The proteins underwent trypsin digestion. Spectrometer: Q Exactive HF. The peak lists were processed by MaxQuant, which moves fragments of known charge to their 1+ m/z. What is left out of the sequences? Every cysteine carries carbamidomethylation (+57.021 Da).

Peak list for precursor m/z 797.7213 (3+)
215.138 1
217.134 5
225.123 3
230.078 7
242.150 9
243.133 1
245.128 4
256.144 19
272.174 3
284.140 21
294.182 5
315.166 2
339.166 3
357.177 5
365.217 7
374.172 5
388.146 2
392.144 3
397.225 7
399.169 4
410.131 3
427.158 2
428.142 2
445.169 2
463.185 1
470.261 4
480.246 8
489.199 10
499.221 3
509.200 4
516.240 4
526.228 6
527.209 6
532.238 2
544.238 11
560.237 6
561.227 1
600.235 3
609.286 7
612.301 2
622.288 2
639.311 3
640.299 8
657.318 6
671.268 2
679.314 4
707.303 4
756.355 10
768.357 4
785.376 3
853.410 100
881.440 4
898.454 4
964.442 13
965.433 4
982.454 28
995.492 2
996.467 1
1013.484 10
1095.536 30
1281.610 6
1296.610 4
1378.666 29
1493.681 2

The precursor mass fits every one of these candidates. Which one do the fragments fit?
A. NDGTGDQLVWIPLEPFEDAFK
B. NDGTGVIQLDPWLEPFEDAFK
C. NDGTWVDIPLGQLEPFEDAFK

B; NDGTGVIQLDPWLEPFEDAFK.

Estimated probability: 0.99
Fragment ions: {"294.182": "y2 +FK", "365.217": "y3 +A", "480.246": "y4 +D", "609.286": "y5 +E", "756.355": "y6 +F", "853.410": "y7 +P", "982.454": "y8 +E", "1095.536": "y9 +L", "1281.610": "y10 +W", "1378.666": "y11 +P", "1493.681": "y12 +D", "230.078": "b2 +ND", "388.146": "b4 +GT", "445.169": "b5 +G", "544.238": "b6 +V", "657.318": "b7 +I", "785.376": "b8 +Q", "898.454": "b9 +L", "1013.484": "b10 +D", "1296.610": "b12 +PW", "964.442": "y8-H2O", "965.433": "y8-NH3", "427.158": "b5-H2O", "428.142": "b5-NH3", "526.228": "b6-H2O", "527.209": "b6-NH3", "639.311": "b7-H2O", "640.299": "b7-NH3", "768.357": "b8-NH3", "881.440": "b9-NH3", "995.492": "b10-H2O", "996.467": "b10-NH3", "516.240": "a6", "215.138": "internal-LE-CO", "217.134": "internal-PF-CO", "225.123": "internal-LE-H2O", "242.150": "internal-IQ", "243.133": "internal-LE", "245.128": "internal-PF", "256.144": "internal-PW-CO", "284.140": "internal-PW", "315.166": "internal-GTGV", "357.177": "internal-QLD", "374.172": "internal-EPF", "392.144": "internal-FED", "397.225": "internal-PWL", "399.169": "internal-DPW", "463.185": "internal-FEDA", "470.261": "internal-IQLD", "489.199": "internal-PFED", "560.237": "internal-PFEDA", "707.303": "internal-PFEDAF"}